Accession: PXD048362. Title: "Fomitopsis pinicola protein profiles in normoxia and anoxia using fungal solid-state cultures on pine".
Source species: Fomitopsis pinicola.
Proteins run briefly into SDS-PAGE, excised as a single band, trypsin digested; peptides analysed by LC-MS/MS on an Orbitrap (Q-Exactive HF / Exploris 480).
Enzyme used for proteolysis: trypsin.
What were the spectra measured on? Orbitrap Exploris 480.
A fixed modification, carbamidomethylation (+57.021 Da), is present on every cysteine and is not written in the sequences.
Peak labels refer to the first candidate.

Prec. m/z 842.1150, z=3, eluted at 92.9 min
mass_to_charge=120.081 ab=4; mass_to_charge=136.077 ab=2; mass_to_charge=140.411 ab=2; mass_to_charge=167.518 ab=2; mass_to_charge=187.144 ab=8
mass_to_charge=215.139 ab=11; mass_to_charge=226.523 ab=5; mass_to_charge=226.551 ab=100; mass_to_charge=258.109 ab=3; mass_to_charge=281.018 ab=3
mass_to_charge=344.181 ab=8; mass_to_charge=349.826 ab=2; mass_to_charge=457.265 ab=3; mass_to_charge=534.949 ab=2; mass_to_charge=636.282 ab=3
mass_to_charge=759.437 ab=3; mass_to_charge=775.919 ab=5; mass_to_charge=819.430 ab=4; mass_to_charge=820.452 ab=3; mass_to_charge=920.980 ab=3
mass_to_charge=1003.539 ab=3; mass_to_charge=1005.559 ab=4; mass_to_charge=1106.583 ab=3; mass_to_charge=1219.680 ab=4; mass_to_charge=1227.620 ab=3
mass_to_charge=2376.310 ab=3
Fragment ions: 120.081 = imm(F) | 136.077 = imm(Y) | 187.144 = a2+ | 215.139 = b2+ | 344.181 = b3+ | 457.265 = b4+ | 775.919 = y14++ | 819.430 = y15++ | 1106.583 = y10+ | 1219.680 = y11+
Call: TLELIDTTSPYALTGAIFAQDRK
Assignment confidence: probable
Other contenders: none
Modifications: none
Theoretical neutral mass: 2523.3221 Da
Explained intensity: 26%
Bond coverage: 7 of 22
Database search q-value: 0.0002
Protein: Multifunctional fusion protein (FOMPIDRAFT_1060130, S8E819)
Position in protein: 449-471
Observed mass: 2523.323 Da